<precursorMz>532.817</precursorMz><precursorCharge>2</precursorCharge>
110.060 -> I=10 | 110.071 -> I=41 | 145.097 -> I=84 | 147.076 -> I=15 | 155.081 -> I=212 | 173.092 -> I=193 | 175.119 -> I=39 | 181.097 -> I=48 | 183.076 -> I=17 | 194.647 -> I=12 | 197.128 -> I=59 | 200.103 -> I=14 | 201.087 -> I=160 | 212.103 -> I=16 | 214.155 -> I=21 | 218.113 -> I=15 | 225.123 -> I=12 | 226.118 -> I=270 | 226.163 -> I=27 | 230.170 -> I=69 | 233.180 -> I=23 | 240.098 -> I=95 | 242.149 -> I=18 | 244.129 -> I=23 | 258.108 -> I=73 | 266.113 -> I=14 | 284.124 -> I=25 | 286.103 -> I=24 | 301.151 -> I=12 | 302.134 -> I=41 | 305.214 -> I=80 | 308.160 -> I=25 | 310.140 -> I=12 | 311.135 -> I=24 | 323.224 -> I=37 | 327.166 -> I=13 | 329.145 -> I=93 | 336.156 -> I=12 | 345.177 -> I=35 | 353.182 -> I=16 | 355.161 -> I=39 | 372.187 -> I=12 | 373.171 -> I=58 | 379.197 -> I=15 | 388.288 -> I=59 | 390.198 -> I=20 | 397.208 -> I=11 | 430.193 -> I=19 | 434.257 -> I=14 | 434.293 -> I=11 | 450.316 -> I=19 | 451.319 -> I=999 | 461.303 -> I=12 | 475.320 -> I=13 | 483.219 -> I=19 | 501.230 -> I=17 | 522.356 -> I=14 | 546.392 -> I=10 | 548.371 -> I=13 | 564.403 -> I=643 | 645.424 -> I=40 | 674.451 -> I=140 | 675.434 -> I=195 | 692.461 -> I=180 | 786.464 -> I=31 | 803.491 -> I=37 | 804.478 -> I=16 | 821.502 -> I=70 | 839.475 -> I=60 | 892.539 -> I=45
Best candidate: ATAEQLK[TMTpro], probability 98%
Modifications: a TMTpro tag on K7; Molecular formula: C40[13C]7H82N10[15N]2O15; Monoisotopic mass: 1063.6198 Da; Explained intensity: 82%; Backbone bonds with an ion: 5 of 6; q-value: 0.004; Protein match: Albumin (Alb, P07724); Position in protein: 563-569; Taxon: Mus musculus; Order not shown by the fragments: A1-T2
Fragment matches: a2 at 145.097, b2-18 at 155.081, b2 at 173.092, AE-18 internal at 183.076, AE internal at 201.087, QL-28 internal at 214.155, b3-18 at 226.118, EQ-18 internal at 240.098, QL internal at 242.149, b3 at 244.129, EQ internal at 258.108, TAE-18 internal at 284.124, TAE internal at 302.134, whole tag at 305.214, AEQ-18 internal at 311.135, AEQ internal at 329.145, a4 at 345.177, b4-18 at 355.161, b4 at 373.171, TAEQ internal at 430.193, y1-17 at 434.293, y1 at 451.319, b5-18 at 483.219, b5 at 501.230, y2-18 at 546.392, y2 at 564.403, y3-18 at 674.451, y3-17 at 675.434, y3 at 692.461, y4-18 at 803.491, y4-17 at 804.478, y4 at 821.502, y5 at 892.539

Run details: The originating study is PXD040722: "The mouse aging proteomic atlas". Derived from Mus musculus. The sample: strain: C57BL/6J; genotype: wild type; mixed in run: ages 6, 15, 24 and 30 months. Digestion protease: trypsin. The instrument in this experiment was Orbitrap Fusion Lumos.